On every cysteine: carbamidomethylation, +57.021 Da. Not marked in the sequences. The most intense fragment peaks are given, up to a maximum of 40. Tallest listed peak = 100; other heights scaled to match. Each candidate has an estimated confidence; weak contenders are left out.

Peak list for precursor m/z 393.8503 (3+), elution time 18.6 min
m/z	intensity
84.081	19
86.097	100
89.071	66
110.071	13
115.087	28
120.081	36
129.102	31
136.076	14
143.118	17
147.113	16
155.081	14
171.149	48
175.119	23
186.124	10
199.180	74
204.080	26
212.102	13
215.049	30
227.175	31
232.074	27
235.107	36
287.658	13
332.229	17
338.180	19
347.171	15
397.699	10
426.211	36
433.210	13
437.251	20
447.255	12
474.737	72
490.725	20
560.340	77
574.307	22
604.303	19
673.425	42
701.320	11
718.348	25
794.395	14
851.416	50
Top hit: ACPGGYHVYR [99%]
Modifications: only the fixed ones
Calculated monoisotopic mass: 1178.5291 Da
Precursor mass error: -0.0 ppm
Intensity explained: 32%
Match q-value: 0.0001
Protein: Pancreatic secretory granule membrane major glycoprotein GP2 (GP2, P55259)
Organism: Homo sapiens
Observed mass: 1178.529 Da
Order not shown by the fragments: A1-C2, G5-Y6
What each peak is: 175.119 [y1] | 338.180 [y2] | 437.251 [y3] | 574.307 [y4] | 287.658 [y4 2+] | 794.395 [y6] | 397.699 [y6 2+] | 851.416 [y7] | 426.211 [y7 2+] | 474.737 [y8 2+] | 232.074 [b2] | 204.080 [a2] | 212.102 [int(PGG)] | 110.071 [H immonium] | 136.076 [Y immonium]

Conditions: Digestion: trypsin.